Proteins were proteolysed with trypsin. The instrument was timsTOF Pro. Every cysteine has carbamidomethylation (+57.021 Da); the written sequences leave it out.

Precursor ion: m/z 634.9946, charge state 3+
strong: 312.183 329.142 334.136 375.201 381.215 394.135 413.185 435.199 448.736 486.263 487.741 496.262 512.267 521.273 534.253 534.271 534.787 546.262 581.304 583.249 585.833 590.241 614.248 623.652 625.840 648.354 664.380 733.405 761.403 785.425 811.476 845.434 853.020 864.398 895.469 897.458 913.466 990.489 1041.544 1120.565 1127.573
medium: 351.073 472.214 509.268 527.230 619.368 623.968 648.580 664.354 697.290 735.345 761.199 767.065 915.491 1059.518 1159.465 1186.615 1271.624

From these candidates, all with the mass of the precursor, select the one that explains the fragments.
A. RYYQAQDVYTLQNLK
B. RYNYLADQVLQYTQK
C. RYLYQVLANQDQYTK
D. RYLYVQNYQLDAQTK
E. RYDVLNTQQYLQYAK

Selected: E, RYDVLNTQQYLQYAK.

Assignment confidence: very high, 99%
Fragment matches: 785.425 is y(6) | 761.403 is b(6) | 435.199 is b(3) | 448.736 is y(7)-NH3 2+ | 534.271 is b(4) | 733.405 is a(6) | 381.215 is y(3) | 913.466 is y(7) | 521.273 is y(8) 2+ | 990.489 is b(8) | 1041.544 is y(8) | 509.268 is y(4) | 472.214 is NTQQ internal